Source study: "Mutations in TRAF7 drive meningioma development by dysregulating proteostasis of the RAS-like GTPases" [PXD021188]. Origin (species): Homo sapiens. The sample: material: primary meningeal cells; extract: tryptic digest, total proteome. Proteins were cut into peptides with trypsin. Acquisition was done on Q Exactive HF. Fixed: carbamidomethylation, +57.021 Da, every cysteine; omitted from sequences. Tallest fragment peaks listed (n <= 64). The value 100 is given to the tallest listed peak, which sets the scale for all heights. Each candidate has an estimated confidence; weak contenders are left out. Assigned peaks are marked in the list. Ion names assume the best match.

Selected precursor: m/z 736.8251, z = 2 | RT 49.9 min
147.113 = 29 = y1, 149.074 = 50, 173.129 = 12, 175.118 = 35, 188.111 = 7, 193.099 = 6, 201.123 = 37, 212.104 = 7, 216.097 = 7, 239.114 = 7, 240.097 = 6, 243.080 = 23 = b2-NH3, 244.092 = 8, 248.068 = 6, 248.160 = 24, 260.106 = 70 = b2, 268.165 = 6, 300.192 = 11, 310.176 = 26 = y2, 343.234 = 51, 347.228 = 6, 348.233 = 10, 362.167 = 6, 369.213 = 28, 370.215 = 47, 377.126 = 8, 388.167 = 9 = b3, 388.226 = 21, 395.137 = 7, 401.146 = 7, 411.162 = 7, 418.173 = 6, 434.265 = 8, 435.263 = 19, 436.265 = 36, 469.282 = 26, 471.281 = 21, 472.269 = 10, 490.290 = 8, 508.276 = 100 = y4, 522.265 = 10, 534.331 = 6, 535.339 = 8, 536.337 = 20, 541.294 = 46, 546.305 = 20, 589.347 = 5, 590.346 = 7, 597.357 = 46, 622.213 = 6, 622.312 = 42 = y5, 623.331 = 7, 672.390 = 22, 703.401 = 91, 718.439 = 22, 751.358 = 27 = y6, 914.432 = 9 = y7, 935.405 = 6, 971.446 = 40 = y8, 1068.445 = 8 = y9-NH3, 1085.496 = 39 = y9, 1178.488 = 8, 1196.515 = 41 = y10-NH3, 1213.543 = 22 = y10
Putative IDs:
1. MQQNGYENPTYK, probability 99%
Modifications: none
Precursor mass error: -3.1 ppm
Bonds covered: 9 of 11
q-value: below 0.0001